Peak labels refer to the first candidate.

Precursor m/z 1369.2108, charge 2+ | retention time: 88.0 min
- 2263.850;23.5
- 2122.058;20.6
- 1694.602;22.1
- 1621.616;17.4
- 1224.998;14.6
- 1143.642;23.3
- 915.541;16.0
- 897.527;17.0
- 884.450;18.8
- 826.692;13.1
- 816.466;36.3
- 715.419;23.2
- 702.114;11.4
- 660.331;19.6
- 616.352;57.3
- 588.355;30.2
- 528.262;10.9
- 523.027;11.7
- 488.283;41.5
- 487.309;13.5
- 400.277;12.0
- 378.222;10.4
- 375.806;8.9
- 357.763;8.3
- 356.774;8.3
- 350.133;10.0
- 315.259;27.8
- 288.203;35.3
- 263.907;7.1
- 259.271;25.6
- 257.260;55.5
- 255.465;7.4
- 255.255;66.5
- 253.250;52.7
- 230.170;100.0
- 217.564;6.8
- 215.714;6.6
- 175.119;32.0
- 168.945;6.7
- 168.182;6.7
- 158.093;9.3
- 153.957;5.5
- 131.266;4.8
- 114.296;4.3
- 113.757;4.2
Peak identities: y1-NH3 158.093, y1 175.119, intact tag 230.170, y2 288.203, a1 315.259, b2 400.277, b3 487.309, y4 488.283, a4 588.355, b4 616.352, b5 715.419, b6 816.466, y8-CH4SO 884.450, b7-H2O 897.527, b7 915.541, b9 1143.642, y19 2122.058
Possible peptides:
1) [TMT6plex]-IGSEVTVVEFASEIVPTM[Oxidation]DAEIR: high
Chemical formula: C117[13C]4H198N27[15N]O41S; Precursor error: -0.9 ppm; Share of listed intensity explained: 53%; Precursor neutral mass: 2736.407 Da

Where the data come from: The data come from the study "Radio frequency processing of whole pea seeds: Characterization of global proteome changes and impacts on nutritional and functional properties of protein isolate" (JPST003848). The sample was prepared from Lathyrus oleraceus subsp. oleraceus. Conditions of this sample: material: seed protein isolate. The peptides result from digestion with trypsin. The spectra were recorded on Q Exactive.